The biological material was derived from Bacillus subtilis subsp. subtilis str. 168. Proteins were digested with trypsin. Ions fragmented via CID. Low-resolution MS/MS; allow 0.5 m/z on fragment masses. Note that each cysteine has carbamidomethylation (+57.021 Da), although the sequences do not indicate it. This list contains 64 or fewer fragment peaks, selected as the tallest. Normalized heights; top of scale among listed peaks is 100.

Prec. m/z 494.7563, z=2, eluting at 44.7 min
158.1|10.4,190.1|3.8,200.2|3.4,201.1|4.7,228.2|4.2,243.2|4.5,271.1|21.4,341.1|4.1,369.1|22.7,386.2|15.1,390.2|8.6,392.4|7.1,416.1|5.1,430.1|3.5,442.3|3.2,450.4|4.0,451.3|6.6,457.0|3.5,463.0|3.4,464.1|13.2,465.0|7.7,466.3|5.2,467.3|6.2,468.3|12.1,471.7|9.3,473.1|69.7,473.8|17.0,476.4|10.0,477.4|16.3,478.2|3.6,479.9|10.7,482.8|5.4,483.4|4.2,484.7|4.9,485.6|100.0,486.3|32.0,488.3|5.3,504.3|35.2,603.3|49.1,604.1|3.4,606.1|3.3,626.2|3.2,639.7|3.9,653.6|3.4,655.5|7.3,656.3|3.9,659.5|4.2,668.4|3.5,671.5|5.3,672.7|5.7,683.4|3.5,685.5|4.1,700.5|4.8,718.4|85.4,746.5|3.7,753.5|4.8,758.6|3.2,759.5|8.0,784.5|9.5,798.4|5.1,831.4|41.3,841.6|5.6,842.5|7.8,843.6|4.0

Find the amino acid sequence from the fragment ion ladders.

With a charge of 2+, the precursor at m/z 494.7563 amounts to 987.498 Da as a neutral molecule.

y ions: C-terminus first, starting mass water plus a proton (19.018):
y ion 390.2: +371.2 = a gap that this step does not resolve
y ion 504.3: +114.1 = N
y ion 603.3: +99.0 = V
y ion 718.4: +115.1 = D
y ion 831.4: +113.0 = L/I
Taking the last y ion from MH+ leaves 157.1 = a gap that this step does not resolve

b ladder (N-terminus first), start = proton (1.007):
b ion 158.1: +157.1 = a gap that this step does not resolve
b ion 271.1: +113.0 = L/I
b ion 386.2: +115.1 = D
b ion 842.5: +456.3 = a gap that this step does not resolve
What is left from the last b ion to MH+ less water: 128.0 = K/Q

From b 842.5, y 390.2 and the neutral mass: 243.2 = a gap that fits D + K/Q, or E + N, or G + W, or R + S (order open)

From these steps alone: [gap 157.1]LDVN[gap 243.2](K/Q). L stands for leucine or isoleucine, which have the same mass.

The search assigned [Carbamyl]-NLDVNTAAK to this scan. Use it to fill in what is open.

157.1: [Carbamyl]-N, 157.049 by calculation
243.2: TAA, 243.122 by calculation
Total: 987.499 Da calculated, 987.498 Da from the precursor.

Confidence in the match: probable
What each peak is: 158.1 is b1, 200.2 is y2-H2O, 201.1 is y2-NH3, 243.2 is a2, 271.1 is b2, 369.1 is b3-NH3, 386.2 is b3, 390.2 is y4, 467.3 is b4-H2O, 468.3 is b4-NH3, 485.6 is precursor-H2O 2+, 504.3 is y5, 603.3 is y6, 683.4 is b6-NH3, 718.4 is y7, 831.4 is y8, 842.5 is b8, 843.6 is b8 isotope